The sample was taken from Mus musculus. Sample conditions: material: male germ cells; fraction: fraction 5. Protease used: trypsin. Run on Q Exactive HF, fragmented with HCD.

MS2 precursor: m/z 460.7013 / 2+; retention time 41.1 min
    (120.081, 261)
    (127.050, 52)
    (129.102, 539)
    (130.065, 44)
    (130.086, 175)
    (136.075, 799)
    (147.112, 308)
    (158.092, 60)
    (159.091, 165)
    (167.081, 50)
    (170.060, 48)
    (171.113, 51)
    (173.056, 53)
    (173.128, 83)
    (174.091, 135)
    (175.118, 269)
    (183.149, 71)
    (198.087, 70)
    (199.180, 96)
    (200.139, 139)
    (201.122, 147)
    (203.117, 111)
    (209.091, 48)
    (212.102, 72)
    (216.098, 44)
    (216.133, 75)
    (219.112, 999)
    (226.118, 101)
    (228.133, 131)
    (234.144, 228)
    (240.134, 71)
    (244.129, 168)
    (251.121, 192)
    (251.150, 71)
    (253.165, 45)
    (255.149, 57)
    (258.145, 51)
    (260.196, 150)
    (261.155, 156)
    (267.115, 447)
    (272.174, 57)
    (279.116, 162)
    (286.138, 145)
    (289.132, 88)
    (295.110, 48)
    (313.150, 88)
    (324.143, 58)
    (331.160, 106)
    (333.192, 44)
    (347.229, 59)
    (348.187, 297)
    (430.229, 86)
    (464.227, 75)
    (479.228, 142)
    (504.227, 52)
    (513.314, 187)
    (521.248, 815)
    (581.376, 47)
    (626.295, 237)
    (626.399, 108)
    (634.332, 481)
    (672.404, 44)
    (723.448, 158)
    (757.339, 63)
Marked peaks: 147.112 = y1 | 261.155 = y2 | 348.187 = y3 | 479.228 = y4 | 626.295 = y5 | 757.339 = y6 | 295.110 = b2 | 129.102 = y1-18 | 130.086 = y1-17 | 244.129 = y2-17 | 331.160 = y3-17 | 267.115 = a2 | 120.081 = immonium F | 136.075 = immonium Y
Peptide candidates:
1. YMFMSNK | 99%
Modified residues: none
Formula: C41H61N9O11S2
Calculated mass: 919.3932 Da
Intensity explained: 36%
Bond coverage: 6 of 6
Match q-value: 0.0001
Measured neutral mass: 919.388 Da